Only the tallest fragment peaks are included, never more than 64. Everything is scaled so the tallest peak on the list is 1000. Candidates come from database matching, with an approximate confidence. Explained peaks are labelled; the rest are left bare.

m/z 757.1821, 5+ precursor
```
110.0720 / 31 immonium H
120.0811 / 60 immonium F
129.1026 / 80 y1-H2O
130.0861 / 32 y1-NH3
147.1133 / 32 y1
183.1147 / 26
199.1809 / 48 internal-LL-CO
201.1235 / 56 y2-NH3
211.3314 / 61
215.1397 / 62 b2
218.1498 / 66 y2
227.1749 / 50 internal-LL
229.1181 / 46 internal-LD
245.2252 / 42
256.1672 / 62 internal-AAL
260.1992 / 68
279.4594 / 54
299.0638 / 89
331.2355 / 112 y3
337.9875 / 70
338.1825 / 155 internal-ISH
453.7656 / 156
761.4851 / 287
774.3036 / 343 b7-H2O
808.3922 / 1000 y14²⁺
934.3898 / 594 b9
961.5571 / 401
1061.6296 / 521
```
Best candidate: LTC(+57.02)NDTSAALLISHIVQSEIGDFDEALDREHLAK (possible, 60%)
Observed mass: 3780.874 Da

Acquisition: The study's record names Homo sapiens and Toxoplasma gondii RH. Conditions of this sample: strain: RH AP2XII-1 mAID / AP2XI-2 mAID; material: infected human foreskin fibroblast cells; genotype: AP2XII-1 and AP2XI-2 conditional double knockdown (auxin-inducible degron); treatment: indole-3-acetic acid (AP2 depletion); time: 48 h; medium: DMEM with 10% fetal bovine serum. Digest: trypsin. Recorded on Q Exactive HF.